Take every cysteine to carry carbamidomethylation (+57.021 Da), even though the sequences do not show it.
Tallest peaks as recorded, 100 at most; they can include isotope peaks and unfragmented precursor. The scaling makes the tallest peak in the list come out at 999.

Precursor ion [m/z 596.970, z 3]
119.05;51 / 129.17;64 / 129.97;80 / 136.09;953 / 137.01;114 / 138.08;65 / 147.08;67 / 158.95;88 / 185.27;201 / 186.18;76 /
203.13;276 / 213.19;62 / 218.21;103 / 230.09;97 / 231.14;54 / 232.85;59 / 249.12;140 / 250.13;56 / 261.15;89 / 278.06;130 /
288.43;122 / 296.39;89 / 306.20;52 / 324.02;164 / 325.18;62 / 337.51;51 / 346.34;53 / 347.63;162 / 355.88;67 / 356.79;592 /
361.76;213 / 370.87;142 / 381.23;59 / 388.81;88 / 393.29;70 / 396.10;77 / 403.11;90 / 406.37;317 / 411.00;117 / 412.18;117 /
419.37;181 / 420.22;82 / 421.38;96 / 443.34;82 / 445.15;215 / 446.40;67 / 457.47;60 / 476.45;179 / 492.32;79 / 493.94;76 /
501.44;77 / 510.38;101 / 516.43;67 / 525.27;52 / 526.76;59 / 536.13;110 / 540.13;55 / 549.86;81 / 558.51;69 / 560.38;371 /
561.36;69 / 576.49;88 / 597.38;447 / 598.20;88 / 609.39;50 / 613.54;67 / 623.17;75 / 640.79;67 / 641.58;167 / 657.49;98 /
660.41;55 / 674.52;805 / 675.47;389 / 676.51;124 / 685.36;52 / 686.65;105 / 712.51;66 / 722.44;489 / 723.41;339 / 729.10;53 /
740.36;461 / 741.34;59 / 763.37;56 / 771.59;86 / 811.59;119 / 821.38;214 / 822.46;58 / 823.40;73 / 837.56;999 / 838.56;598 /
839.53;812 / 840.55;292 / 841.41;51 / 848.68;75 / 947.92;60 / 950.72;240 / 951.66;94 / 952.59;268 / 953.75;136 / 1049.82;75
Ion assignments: {"136.09": "immonium Y", "147.08": "y1", "203.13": "a2", "213.19": "b2-H2O", "218.21": "y2", "278.06": "b4^2", "370.87": "b6^2", "419.37": "y7^2", "445.15": "y4", "558.51": "b9^2", "560.38": "y5", "561.36": "y5 13C", "641.58": "b5", "657.49": "y6-NH3", "674.52": "y6", "675.47": "y6 13C", "722.44": "b6-H2O", "740.36": "b6", "741.34": "b6 13C", "837.56": "y7", "838.56": "y7 13C", "839.53": "b7", "840.55": "b7 13C", "950.72": "y8", "951.66": "y8 13C", "952.59": "b8", "953.75": "b8 13C", "1049.82": "y9"}
Putative IDs:
1. TEWHSVVIYNDNLAK	99%
Theoretical neutral mass: 1787.8842 Da; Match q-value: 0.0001; Measured neutral mass: 1787.888 Da

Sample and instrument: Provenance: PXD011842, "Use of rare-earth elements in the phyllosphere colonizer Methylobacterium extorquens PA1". The sample was sourced from Methylorubrum extorquens PA1. Recorded for this sample: strain: PA1; material: bacterial cells. The protease here was trypsin. Measured on Orbitrap Fusion (HCD). Fragment tolerance: 0.5 m/z.